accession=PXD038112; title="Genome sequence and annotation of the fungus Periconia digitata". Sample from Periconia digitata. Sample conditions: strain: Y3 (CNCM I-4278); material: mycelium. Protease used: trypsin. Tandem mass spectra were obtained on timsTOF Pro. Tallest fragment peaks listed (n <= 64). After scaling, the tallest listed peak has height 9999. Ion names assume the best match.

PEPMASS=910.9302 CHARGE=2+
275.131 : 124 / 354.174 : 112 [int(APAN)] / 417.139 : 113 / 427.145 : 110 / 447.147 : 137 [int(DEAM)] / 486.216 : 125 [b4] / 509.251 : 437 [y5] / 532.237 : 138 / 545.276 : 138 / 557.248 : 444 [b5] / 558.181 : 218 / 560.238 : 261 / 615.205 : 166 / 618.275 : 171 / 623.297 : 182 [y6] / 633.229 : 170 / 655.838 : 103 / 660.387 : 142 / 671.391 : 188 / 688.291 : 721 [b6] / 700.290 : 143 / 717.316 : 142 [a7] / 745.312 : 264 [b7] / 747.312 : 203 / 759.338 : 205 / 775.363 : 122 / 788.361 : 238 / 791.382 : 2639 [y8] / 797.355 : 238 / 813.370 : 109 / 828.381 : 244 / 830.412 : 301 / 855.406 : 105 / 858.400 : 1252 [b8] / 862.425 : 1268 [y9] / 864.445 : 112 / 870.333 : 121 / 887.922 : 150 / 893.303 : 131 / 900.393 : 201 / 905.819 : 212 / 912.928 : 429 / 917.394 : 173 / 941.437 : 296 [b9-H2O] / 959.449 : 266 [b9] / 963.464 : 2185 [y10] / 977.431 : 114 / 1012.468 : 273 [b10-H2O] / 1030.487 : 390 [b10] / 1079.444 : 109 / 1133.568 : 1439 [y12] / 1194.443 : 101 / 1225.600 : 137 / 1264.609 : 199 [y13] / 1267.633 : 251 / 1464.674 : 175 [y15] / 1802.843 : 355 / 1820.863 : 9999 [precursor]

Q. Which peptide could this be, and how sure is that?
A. LQDEAMGITAPANTSSSK (99%)